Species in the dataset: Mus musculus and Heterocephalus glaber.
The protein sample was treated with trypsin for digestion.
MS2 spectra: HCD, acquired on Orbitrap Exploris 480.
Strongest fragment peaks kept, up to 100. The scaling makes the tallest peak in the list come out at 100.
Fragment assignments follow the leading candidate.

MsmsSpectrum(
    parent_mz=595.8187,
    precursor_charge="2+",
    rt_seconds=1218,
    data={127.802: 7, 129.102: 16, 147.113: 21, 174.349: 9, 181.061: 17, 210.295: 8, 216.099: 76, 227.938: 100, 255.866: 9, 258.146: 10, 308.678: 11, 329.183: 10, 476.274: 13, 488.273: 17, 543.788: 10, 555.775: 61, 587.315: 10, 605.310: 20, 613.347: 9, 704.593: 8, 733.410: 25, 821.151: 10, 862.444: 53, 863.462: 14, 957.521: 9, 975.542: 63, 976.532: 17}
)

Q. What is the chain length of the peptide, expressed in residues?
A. A total of 10 residues.

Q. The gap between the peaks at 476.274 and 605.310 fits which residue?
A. Gap of 129.036 observed, consistent with residue mass 129.043 for glutamate (E).

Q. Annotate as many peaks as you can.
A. 147.11: y1, 476.27: y4, 605.31: y5, 733.41: y6, 975.54: y8, 488.27: y8²⁺, 216.10: b2, 329.18: b3, 129.10: y1-H2O, 258.15: y2-H2O, 957.52: y8-H2O, 543.79: y9-NH3²⁺

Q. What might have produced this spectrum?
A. SQIEKELSEK [0.99]

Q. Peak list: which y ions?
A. y1, y4, y5, y6 and y8.